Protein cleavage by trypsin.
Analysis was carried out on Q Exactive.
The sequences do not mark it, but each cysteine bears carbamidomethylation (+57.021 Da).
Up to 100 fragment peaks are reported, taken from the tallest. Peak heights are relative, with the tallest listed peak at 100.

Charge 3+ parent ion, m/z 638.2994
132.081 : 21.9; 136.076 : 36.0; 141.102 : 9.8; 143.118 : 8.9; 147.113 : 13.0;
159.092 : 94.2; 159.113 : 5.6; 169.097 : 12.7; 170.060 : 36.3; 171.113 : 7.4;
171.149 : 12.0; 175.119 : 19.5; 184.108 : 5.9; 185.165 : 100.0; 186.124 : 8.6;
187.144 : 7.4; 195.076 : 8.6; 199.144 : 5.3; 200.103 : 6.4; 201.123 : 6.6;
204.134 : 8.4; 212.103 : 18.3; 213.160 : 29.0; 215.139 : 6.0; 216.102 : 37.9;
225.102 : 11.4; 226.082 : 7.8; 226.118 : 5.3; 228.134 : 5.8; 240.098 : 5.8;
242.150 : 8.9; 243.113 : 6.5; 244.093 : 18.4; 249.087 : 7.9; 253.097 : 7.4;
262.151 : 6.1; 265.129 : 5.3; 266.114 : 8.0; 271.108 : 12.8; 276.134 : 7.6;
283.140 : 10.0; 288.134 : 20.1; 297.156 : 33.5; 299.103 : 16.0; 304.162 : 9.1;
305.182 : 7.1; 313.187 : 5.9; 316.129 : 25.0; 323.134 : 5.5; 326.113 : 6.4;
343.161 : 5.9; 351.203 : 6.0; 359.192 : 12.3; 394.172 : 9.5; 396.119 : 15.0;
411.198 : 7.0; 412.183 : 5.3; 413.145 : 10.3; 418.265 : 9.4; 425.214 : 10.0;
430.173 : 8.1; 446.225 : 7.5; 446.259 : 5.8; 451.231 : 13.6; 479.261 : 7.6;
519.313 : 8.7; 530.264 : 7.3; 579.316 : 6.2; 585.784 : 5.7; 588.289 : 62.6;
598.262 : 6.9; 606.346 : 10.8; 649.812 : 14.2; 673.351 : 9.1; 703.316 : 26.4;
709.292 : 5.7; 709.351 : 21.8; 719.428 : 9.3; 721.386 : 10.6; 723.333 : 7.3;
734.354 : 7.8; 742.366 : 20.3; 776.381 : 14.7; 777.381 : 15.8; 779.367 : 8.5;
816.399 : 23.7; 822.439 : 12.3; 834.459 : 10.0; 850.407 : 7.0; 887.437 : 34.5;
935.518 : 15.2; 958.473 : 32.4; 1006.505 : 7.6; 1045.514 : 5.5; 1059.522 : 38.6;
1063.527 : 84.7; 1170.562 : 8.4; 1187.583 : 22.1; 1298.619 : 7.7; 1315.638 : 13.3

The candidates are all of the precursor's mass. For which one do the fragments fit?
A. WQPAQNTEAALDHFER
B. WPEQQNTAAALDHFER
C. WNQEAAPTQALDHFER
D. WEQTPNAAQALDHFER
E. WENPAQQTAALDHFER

Select E (WENPAQQTAALDHFER).

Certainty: strong
Fragment matches:
mz,ion
159.092,Imm-W
175.119,y1
226.118,y3^2+
283.140,internal NPA
288.134,a2
297.156,internal PAQ
304.162,y2
316.129,b2
411.198,internal NPAQ
412.183,internal ENPA
413.145,b3-NH3
425.214,internal PAQQ
430.173,b3
451.231,y3
530.264,y9^2+
585.784,y10-NH3^2+
588.289,y4
598.262,b5
649.812,y11-NH3^2+
703.316,y5
709.292,b6-NH3
723.333,b13-NH3^2+
742.366,y13^2+
816.399,y6
887.437,y7
958.473,y8
1059.522,y9
1170.562,y10-NH3
1187.583,y10
1298.619,y11-NH3
1315.638,y11